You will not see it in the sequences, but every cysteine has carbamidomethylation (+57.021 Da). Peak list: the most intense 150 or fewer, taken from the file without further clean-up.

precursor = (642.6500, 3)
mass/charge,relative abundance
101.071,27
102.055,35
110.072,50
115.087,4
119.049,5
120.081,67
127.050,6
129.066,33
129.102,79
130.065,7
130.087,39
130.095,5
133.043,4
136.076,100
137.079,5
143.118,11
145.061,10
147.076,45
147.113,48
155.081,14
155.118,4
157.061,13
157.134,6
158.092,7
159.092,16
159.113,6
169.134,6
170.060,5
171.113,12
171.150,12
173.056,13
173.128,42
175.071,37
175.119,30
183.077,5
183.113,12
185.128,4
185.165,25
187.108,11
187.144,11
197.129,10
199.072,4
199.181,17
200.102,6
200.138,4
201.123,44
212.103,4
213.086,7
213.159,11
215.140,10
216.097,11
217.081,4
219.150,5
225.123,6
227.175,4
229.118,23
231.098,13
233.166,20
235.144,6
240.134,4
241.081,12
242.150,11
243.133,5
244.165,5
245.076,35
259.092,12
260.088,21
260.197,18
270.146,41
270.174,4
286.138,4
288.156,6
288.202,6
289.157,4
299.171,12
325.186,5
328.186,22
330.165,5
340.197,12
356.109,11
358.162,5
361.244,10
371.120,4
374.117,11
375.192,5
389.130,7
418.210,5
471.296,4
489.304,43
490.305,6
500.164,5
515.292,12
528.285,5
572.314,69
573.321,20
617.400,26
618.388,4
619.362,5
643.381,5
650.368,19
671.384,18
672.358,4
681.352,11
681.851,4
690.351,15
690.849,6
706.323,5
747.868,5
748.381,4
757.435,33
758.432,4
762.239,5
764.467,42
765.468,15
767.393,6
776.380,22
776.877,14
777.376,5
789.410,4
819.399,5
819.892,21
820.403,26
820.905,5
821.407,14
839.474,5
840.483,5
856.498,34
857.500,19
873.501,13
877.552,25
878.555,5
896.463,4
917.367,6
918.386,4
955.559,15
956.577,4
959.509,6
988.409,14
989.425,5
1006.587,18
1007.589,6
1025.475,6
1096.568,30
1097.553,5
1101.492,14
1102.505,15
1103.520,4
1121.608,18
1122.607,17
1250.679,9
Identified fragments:
- 147.113: y1 +K
- 260.197: y2 +L
- 361.244: y3 +T
- 489.304: y5 +GA
- 617.400: y6 +K
- 764.467: y7 +F
- 877.552: y8 +L
- 1006.587: y9 +E
- 1121.608: y10 +D
- 1250.679: y11 +E
- 690.351: y12(2+) +E
- 747.868: y13(2+) +D
- 776.380: y14(2+) +G
- 819.892: y15(2+) +S
- 175.071: b2 +SS
- 288.156: b3 +L
- 375.192: b4 +S
- 129.102: y1-18
- 130.087: y1-17
- 471.296: y5-18
- 681.352: y12-18(2+)
- 157.061: b2-18
- 270.146: b3-18
- 147.076: a2
- 260.088: internal SGD
- 356.109: internal DEE-18
- 358.162: internal DEL
- 374.117: internal DEE
- 389.130: internal SGDE
- 102.055: imm. E
- 120.081: imm. F
- 490.305: y5 13C
- 681.851: y12-18(2+) 13C
- 690.849: y12(2+) 13C
- 765.468: y7 13C
- 776.877: y14(2+) 13C
- 777.376: y14(2+) 13C2
- 878.555: y8 13C
- 1007.589: y9 13C
- 1122.607: y10 13C
Possible identities:
#1 SSLSGDEEDELFKGATLK: 99%
PTMs: none
Theoretical neutral mass: 1924.9266 Da
Share of listed intensity explained: 38%
Observed mass: 1924.928 Da
Residues whose order the peaks leave open: G14-A15

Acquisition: The sample analysed here came from Homo sapiens. Recorded for this sample: strain: ZR-75-1; material: cultured breast cancer cells; health: breast carcinoma cell line; method: label-free LC-MS/MS, Q Exactive. Digestion: trypsin. Peptide fragmentation: HCD.